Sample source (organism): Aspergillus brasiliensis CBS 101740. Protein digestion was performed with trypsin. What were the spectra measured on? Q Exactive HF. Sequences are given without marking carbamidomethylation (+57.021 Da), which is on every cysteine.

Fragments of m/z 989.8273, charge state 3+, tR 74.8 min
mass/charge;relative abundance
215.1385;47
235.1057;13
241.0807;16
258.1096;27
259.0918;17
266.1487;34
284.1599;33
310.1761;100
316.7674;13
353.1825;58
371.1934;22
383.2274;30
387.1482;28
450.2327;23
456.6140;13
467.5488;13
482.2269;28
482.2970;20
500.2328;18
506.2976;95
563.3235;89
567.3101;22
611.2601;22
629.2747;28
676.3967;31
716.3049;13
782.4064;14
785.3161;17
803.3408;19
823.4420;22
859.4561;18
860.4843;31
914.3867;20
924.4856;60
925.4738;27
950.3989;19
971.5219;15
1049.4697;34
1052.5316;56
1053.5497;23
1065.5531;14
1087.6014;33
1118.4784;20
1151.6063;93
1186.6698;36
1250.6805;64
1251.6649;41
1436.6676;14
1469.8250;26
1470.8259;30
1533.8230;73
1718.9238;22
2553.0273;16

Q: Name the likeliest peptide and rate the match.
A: ELQEESSFVSNPSPSVVVQTM(+15.99)LGPVYK
Certainty: 99%
Alternatives: nothing close

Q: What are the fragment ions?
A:
  310.1761 y2
  506.2976 y4
  563.3235 y5
  676.3967 y6
  823.4420 y7
  924.4856 y8
  1052.5316 y9
  1151.6063 y10
  1250.6805 y11
  1533.8230 y14
  859.4561 y16 2+
  371.1934 b3
  500.2328 b4
  629.2747 b5
  716.3049 b6
  803.3408 b7
  950.3989 b8
  1049.4697 b9
  860.4843 y8-CH4SO
  567.3101 y10-H2O 2+
  1186.6698 y11-CH4SO
  1469.8250 y14-CH4SO
  353.1825 b3-H2O
  482.2269 b4-H2O
  611.2601 b5-H2O
  785.3161 b7-H2O
  1118.4784 b10-H2O
  215.1385 a2
  235.1057 internal SF
  241.0807 internal EE-H2O
  258.1096 internal QE
  259.0918 internal EE
  266.1487 internal PSV-H2O
  284.1599 internal PSV
  383.2274 internal PSVV
  387.1482 internal QEE
  482.2970 internal PSVVV
  1470.8259 y14-CH4SO iso1